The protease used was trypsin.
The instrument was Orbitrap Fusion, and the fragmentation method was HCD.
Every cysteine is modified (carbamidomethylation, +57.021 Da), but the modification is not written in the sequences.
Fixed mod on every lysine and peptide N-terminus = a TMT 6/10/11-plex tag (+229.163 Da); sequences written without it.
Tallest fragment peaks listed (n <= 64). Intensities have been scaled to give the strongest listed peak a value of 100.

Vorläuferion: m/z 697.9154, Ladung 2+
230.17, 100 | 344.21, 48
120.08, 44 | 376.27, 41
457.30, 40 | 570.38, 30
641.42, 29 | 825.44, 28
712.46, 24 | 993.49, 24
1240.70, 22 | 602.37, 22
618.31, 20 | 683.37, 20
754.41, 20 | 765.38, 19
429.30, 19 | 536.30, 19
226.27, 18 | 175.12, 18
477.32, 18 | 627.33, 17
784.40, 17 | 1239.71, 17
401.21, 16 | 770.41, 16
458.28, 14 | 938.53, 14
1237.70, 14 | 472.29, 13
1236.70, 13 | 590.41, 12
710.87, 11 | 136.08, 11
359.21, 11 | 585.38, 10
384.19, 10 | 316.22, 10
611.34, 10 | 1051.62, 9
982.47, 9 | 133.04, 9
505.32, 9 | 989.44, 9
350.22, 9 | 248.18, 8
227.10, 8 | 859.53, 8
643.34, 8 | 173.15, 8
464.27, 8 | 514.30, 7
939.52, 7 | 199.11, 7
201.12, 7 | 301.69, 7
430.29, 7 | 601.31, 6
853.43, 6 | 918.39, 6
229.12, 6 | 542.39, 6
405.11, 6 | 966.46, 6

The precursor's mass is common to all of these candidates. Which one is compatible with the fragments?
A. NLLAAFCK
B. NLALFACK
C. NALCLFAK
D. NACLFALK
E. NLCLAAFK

Best fit: A

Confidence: 99%
Fragment ions: 120.08 = F immonium | 133.04 = C(cam) immonium | 230.17 = cleaved tag | 316.22 = a1 | 344.21 = b1 | 376.27 = y1 | 429.30 = a2 | 457.30 = b2 | 536.30 = y2 | 542.39 = a3 | 570.38 = b3 | 641.42 = b4 | 683.37 = y3 | 712.46 = b5 | 754.41 = y4 | 825.44 = y5 | 859.53 = b6 | 938.53 = y6 | 1051.62 = y7